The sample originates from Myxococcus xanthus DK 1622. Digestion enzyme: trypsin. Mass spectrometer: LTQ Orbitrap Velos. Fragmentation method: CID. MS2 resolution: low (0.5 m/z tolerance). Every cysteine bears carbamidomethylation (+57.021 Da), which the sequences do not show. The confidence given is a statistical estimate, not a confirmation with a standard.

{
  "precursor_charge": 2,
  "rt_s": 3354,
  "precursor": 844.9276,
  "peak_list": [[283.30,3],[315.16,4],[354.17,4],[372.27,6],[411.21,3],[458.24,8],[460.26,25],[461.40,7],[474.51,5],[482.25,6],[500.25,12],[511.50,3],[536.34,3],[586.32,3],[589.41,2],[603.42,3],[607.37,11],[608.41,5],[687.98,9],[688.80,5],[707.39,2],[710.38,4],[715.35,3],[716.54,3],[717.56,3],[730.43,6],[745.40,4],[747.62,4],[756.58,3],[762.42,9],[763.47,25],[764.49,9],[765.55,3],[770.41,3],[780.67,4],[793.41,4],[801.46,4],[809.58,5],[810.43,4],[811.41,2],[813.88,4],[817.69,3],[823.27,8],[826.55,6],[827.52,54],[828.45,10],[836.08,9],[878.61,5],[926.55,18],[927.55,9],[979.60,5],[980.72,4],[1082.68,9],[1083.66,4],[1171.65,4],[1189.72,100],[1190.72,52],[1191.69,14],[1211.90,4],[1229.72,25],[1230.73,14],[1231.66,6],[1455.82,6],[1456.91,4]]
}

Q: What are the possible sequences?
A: AGADGKPITDGVFPESK - 0.99

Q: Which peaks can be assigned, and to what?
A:
  460.26 y4
  607.37 y5
  763.47 y7
  878.61 y8
  979.60 y9
  1189.72 y11
  687.98 y13++
  809.58 y16++
  315.16 b4
  372.27 b5
  500.25 b6
  710.38 b8
  926.55 b10
  1082.68 b12
  1229.72 b13
  1455.82 b15
  589.41 y5-H2O
  1171.65 y11-H2O
  354.17 b5-H2O
  482.25 b6-H2O
  793.41 b9-H2O
  836.08 precursor-H2O++
  461.40 y4 isotope
  608.41 y5 isotope
  764.49 y7 isotope
  927.55 b10 isotope
  1083.66 b12 isotope
  1190.72 y11 isotope
  1230.73 b13 isotope
  1456.91 b15 isotope

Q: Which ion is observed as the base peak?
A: m/z 1189.72 is assigned as y11, that is, the last 11 residues (PITDGVFPESK), charge 1+.

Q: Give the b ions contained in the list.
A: b4, b5, b6, b8, b10, b12, b13 and b15.

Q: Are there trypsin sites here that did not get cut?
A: Count: 0.

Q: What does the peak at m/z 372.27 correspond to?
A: m/z 372.27 = b5; the first 5 residues (AGADG), charge 1+.